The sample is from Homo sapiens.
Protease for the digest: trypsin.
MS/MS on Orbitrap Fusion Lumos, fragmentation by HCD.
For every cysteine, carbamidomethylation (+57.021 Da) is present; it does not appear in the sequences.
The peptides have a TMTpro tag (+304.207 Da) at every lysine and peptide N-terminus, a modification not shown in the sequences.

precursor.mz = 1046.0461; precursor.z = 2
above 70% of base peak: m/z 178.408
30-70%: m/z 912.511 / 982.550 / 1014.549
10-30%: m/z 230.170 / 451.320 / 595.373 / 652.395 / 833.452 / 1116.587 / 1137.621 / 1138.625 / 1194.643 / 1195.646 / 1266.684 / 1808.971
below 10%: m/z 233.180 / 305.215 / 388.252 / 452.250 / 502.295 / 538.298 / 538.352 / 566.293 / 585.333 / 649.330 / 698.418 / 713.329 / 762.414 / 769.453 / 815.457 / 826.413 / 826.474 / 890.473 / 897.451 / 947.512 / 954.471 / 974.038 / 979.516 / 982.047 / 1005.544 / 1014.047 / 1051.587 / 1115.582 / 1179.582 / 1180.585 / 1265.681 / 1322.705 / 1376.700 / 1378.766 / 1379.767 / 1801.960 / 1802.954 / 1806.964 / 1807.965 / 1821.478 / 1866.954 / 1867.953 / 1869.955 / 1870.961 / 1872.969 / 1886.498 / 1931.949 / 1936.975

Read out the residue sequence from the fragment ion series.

Since the precursor at m/z 1046.0461 has charge 2+, its neutral mass is 2090.078 Da.

y-ion series, C-terminus onward, starting at 19.018 (water plus a proton):
y1 451.320: +432.302 = K(+304.21)
y2 538.352: +87.032 = S
y3 595.373: +57.021 = G
y4 652.395: +57.022 = G
y5 815.457: +163.062 = Y
y6 912.511: +97.054 = P
y8 1137.621: +225.110 = a mass that would fit P + Q
y9 1194.643: +57.022 = G
y10 1265.681: +71.038 = A
y11 1378.766: +113.085 = L/I
Subtract the last y ion from the whole peptide (MH+): 712.32 = a gap of unknown composition

b series, N-terminal residue first, counted from a proton (1.007):
b1 452.250: +451.243 = M(+15.99) with the terminal +304.21
b2 566.293: +114.043 = N
b3 713.329: +147.036 = M(+15.99)
b4 826.413: +113.084 = L/I
b5 897.451: +71.038 = A
b6 954.471: +57.020 = G
b8 1179.582: +225.111 = a mass that would fit P + Q

Together the steps give M[+15.9949]NM[+15.9949]LAG<gap 225.111>PYGGSK, with each open stretch written as its mass. L = Leu or Ile.

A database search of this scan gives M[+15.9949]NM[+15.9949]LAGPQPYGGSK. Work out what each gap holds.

PQ weighs 225.111, for the gap of 225.111.
Whole peptide: calculated 2090.079 Da, measured 2090.078.

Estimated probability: 99%
Annotated peaks: [(305.215, "tag ion"), (451.320, "y1"), (452.250, "b1"), (502.295, "b2-64"), (538.298, "a2"), (538.352, "y2"), (566.293, "b2"), (595.373, "y3"), (649.330, "b3-64"), (652.395, "y4"), (713.329, "b3"), (762.414, "b4-64"), (815.457, "y5"), (826.413, "b4"), (833.452, "b5-64"), (890.473, "b6-64"), (897.451, "b5"), (912.511, "y6"), (954.471, "b6"), (1014.047, "precursor-64(2+)"), (1115.582, "b8-64"), (1116.587, "b8-64 13C"), (1137.621, "y8"), (1138.625, "y8 13C"), (1179.582, "b8"), (1180.585, "b8 13C"), (1194.643, "y9"), (1195.646, "y9 13C"), (1265.681, "y10"), (1266.684, "y10 13C"), (1378.766, "y11"), (1379.767, "y11 13C")]